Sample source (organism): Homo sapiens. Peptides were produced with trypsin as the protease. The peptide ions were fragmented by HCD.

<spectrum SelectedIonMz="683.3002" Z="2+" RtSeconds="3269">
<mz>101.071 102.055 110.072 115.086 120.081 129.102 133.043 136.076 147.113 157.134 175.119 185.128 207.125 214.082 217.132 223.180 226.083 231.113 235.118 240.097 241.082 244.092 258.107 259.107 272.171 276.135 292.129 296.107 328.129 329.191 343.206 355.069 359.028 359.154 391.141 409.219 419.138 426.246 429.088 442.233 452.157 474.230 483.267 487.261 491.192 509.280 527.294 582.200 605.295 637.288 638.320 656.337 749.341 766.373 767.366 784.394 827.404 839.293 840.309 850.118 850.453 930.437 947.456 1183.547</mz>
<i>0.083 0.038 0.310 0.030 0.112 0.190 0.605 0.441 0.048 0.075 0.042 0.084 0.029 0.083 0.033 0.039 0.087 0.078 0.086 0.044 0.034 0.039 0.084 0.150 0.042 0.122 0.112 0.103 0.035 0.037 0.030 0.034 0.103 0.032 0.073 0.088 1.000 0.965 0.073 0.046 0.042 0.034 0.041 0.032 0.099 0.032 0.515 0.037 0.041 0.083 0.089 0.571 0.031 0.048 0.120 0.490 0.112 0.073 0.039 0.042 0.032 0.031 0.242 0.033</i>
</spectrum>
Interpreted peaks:
ion	m/z
imm(Q)	101.071
imm(E)	102.055
imm(F)	120.081
imm(C(cam))	133.043
imm(Y)	136.076
y1	175.119
a2	231.113
internal QE-H2O	240.097
internal QE	258.107
b2	259.107
y2	272.171
internal YQ	292.129
y3	329.191
internal QET	359.154
a3	391.141
y4-NH3	409.219
b3	419.138
y4	426.246
internal C[Carbamidomethyl]YQ	452.157
y8++	474.230
y5-H2O	509.280
y5	527.294
b4	582.200
y6-H2O	638.320
y6	656.337
y7-NH3	767.366
y7	784.394
b6	839.293
y8-NH3	930.437
y8	947.456
First choice: [Gln->pyro-Glu]-QFC[Carbamidomethyl]YQETPGPR
Match probability: 0.99
PTMs: cyclisation to pyroglutamate on the N-terminus and carbamidomethylation on C3
Molecular formula: C60H84N16O19S
Cleavages seen: 9 of 10
Precursor neutral mass: 1364.586 Da